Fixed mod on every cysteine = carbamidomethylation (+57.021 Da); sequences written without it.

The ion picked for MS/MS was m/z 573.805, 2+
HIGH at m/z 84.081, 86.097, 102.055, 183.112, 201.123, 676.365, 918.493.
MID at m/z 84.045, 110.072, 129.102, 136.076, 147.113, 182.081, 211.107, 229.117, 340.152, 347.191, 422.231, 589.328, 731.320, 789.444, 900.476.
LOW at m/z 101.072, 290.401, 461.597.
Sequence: EVELSK[GG]AEK
Estimated confidence: near certain
Lower-ranked matches: nothing close
Modifications: a diglycine remnant of ubiquitin on K6
Chemical formula: C48H83N13O19
Theoretical neutral mass: 1145.5928 Da
From protein: BTB/POZ domain-containing protein KCTD21 (Kctd21, Q3URF8)
Residues: 100-108
Species: Mus musculus
Order taken from the database: E1-V2, A7-E8
Annotation: Imm-E-H2O 84.045 | Imm-K-NH3 84.081 | Imm-L/I 86.097 | a1 102.055 | y1-H2O 129.102 | y1 147.113 | a2 201.123 | b2-H2O 211.107 | b2 229.117 | b3-H2O 340.152 | y3 347.191 | y4 589.328 | y5 676.365 | y6 789.444 | y7-H2O 900.476 | y7 918.493

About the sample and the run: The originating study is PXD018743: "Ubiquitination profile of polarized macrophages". The origin of the sample is Mus musculus. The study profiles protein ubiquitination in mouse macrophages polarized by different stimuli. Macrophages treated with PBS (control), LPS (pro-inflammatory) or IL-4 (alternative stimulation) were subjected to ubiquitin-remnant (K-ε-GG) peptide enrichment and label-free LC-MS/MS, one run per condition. Experimental condition: material: macrophages; treatment: lipopolysaccharide; extract: K-ε-GG ubiquitin remnant peptide enrichment. Proteolysis was carried out with trypsin. Run on Q Exactive, fragmented with HCD.